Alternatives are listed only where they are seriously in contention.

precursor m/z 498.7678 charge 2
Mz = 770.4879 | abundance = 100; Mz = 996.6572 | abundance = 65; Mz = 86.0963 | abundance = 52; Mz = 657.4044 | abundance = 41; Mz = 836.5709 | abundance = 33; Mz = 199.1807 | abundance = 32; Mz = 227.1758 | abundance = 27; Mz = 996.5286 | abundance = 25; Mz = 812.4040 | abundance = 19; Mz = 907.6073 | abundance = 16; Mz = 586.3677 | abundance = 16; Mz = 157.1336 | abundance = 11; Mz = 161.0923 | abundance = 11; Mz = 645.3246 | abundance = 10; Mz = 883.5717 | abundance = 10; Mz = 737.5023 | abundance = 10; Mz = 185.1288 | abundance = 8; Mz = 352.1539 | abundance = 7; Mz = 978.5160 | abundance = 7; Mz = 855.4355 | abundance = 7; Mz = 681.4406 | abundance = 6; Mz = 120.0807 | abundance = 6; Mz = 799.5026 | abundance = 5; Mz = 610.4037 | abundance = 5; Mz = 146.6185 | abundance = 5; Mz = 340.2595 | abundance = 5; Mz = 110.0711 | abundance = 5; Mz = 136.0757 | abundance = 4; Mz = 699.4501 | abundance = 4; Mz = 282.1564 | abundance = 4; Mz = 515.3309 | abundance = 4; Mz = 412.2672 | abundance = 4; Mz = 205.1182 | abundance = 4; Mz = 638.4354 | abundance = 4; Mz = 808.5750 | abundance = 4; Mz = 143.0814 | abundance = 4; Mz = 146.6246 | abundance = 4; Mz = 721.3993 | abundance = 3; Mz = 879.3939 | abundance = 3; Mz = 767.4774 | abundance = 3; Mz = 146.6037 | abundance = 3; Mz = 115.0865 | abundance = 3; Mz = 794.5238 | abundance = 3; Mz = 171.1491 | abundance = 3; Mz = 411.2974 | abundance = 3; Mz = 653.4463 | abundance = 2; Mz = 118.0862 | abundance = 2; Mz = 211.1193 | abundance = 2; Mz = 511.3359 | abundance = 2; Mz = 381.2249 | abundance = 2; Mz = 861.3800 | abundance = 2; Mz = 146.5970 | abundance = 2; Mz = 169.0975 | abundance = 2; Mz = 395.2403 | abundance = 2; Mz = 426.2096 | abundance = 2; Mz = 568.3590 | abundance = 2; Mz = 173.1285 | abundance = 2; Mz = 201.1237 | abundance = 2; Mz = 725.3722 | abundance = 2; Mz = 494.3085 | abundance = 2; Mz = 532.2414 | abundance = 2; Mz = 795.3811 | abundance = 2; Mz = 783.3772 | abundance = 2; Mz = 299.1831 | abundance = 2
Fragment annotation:
  86.0963 immonium L/I
  996.5286 prec
  812.4040 y7
  157.1336 a2
  185.1288 b2
  110.0711 immonium H
  118.0862 y1
  426.2096 y4
  725.3722 y6
  795.3811 y7-NH3
Proposed peptide: ALSWLHNGV
Chance of being right: 95%
Mods: none | Molecular formula: C46H69N13O12 | Explained intensity: 20% | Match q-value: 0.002 | Protein: Mediator of RNA polymerase II transcription subunit 16 (MED16, Q9Y2X0) | Species: Homo sapiens | Measured neutral mass: 995.521 Da
Likely also present: LLLAARVVAA, charge 2, m/z 498.83; its peaks: y2 161.0923, b2 227.1758, b3 340.2595, b4 411.2974, y5 515.3309, y6 586.3677, b6 638.4354, y7 657.4044, b7 737.5023, y8 770.4879, b8 836.5709, y9 883.5717, b9 907.6073

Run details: Sample organism: Homo sapiens. The sample: run type: fraction series; strain: SK-N-MC expressing HLA-A*02:01; material: cells; health: Ewing sarcoma; treatment: untreated; extract: HLA class I peptides (bb7.2 immunoprecipitation); fraction: 4. The samples were not digested with a protease. Instrument | Orbitrap Fusion.